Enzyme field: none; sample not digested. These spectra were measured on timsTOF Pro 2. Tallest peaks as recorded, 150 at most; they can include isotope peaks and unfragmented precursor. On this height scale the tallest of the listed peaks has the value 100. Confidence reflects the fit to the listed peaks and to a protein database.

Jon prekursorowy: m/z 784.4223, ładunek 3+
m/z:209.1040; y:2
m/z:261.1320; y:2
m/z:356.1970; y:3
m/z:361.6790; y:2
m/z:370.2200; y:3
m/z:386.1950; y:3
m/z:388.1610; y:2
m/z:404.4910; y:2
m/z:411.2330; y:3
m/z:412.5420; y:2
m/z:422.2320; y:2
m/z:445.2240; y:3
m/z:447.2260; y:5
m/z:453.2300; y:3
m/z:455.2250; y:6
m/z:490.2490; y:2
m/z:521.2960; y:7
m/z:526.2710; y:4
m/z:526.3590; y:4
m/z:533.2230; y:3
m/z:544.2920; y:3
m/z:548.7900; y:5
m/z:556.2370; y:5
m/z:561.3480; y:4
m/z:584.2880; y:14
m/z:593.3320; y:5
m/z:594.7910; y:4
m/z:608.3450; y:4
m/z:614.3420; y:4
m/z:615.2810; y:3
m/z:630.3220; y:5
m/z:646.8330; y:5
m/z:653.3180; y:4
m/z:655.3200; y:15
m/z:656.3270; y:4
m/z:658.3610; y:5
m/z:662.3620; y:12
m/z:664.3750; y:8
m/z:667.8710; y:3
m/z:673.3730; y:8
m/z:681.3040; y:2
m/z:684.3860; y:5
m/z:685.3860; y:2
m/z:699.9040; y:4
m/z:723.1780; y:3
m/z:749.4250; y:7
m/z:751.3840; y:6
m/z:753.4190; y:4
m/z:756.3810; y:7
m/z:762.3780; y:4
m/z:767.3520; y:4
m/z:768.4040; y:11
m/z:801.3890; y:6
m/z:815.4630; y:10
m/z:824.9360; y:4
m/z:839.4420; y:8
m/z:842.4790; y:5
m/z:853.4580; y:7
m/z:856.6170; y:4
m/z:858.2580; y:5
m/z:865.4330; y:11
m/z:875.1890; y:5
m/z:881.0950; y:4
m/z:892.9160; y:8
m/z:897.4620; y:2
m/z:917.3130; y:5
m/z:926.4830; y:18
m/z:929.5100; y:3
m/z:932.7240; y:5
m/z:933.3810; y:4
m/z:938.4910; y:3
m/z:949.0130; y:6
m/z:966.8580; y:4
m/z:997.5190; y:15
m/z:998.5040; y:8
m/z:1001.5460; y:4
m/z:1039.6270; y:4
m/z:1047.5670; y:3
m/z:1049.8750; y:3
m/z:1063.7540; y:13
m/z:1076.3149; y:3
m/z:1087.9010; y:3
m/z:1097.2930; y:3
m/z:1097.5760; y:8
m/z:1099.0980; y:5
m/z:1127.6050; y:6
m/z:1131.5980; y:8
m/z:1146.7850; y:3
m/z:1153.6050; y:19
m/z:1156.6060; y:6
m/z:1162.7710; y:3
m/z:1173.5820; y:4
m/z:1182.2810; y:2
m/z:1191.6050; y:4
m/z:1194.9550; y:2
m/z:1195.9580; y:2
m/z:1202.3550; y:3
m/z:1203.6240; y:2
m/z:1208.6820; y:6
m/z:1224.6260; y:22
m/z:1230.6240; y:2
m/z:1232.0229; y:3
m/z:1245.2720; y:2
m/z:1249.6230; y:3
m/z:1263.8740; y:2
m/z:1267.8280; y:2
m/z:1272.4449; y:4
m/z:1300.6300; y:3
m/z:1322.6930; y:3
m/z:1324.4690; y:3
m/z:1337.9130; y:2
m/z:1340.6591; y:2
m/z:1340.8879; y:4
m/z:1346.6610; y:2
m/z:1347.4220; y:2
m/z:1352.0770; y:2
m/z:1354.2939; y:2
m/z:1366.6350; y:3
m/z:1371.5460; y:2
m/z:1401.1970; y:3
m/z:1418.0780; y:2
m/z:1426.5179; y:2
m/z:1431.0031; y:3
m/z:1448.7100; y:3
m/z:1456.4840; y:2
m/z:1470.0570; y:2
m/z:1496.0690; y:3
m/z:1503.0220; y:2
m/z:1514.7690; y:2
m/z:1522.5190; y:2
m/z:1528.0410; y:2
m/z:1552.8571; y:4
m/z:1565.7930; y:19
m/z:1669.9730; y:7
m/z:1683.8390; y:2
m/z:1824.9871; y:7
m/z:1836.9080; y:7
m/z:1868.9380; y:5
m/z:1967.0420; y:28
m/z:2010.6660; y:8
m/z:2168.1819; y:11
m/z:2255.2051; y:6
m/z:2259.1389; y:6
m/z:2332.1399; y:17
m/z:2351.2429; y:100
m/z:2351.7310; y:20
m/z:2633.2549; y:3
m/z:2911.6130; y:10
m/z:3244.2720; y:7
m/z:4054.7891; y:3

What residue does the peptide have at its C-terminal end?
Histidine, symbol H.

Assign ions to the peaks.
447.2260  y3
584.2880  y4
655.3200  y5
768.4040  y6
839.4420  y7
926.4830  y8
997.5190  y9
548.7900  y10++
1153.6050  y11
1224.6260  y12
662.3620  y13++
949.0130  y18++
455.2250  b5
526.2710  b6
801.3890  b8
929.5100  b9
1127.6050  b11
751.3840  y6-NH3
490.2490  y9-H2O++
1565.7930  b17-H2O
2351.2429  parent
656.3270  y5 isotope

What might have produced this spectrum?
  PSAQAAFQKVVAGVASALAHKYH (prob. 0.99)

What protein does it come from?
Globin a1 (Hbb-b1, Q62669), residues 125 to 147 (other genes whose proteins hold it: 2).